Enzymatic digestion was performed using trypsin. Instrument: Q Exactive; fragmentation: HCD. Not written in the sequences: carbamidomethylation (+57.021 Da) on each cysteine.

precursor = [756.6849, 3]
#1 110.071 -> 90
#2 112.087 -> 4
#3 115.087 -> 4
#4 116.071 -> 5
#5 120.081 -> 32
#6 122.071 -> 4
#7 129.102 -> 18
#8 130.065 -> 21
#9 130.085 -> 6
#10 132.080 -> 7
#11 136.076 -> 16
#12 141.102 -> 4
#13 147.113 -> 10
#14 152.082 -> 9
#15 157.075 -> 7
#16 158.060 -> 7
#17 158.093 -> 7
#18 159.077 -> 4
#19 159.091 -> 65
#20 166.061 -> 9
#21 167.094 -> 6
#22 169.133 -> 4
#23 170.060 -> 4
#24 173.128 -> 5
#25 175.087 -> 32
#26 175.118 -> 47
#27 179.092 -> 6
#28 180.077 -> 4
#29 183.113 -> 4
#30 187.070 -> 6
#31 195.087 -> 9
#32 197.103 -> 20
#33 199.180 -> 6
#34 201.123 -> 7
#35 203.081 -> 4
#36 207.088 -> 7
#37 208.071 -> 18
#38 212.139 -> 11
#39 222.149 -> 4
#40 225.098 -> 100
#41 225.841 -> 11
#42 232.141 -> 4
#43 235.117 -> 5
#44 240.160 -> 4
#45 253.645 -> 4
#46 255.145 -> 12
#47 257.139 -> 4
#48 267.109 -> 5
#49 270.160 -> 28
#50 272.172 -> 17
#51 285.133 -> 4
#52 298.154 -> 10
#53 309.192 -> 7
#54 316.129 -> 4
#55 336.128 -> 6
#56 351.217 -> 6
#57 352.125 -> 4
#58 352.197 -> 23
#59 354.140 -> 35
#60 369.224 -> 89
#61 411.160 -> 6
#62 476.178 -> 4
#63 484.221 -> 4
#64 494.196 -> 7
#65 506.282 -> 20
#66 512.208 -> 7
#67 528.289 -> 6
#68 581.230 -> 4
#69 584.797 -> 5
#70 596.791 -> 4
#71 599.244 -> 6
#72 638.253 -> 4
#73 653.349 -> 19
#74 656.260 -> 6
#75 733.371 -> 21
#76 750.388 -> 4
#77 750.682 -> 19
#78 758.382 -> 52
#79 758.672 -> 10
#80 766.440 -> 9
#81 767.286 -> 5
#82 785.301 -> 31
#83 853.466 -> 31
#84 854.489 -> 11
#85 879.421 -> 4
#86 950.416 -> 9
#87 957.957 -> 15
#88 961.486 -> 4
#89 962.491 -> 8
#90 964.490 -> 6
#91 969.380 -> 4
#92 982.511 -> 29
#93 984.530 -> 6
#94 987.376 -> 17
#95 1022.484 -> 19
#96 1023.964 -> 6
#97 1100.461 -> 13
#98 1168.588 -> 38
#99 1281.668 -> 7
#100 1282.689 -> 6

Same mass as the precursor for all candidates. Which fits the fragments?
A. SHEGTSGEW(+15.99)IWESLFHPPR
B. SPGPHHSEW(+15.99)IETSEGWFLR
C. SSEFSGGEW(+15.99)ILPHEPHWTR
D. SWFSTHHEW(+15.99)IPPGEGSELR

Selected: A, SHEGTSGEW(+15.99)IWESLFHPPR. Matched ions (b and y): 25 for A, 1 for B, 1 for C and 1 for D.

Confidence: 90%
Assigned peaks:
- 225.10: b2
- 110.07: imm. H
- 369.22: y3
- 159.09: imm. W
- 175.12: y1
- 1168.59: y9
- 354.14: b3
- 120.08: imm. F
- 785.30: b8
- 853.47: y7
- 982.51: y8
- 352.20: y3-NH3
- 733.37: y11-H2O²⁺
- 506.28: y4
- 197.10: a2
- 653.35: y5
- 1022.48: y17²⁺
- 750.68: precursor-H2O³⁺
- 272.17: y2
- 987.38: b9
- 957.96: y16²⁺
- 1100.46: b10
- 255.15: y2-NH3
- 766.44: y6
- 950.42: b16²⁺
- 158.09: y1-NH3
- 201.12: internal SL
- 494.20: b9²⁺
- 512.21: b5
- 207.09: b2-H2O
- 1281.67: y10
- 187.07: internal EG
- 964.49: y8-H2O
- 656.26: b7
- 336.13: b3-H2O
- 599.24: b6
- 411.16: b4
- 267.11: internal HE
- 767.29: b8-H2O
- 584.80: y9²⁺
- 173.13: internal SL-CO
- 235.12: internal HP
- 285.13: internal FH
- 581.23: b6-H2O
- 316.13: internal WE
- 638.25: b7-H2O
- 253.65: y4²⁺
- 476.18: internal SGEW(+15.99)
- 183.11: internal SL-H2O
- 112.09: imm. R-NH3
- 159.08: internal GT
- 257.14: internal FH-CO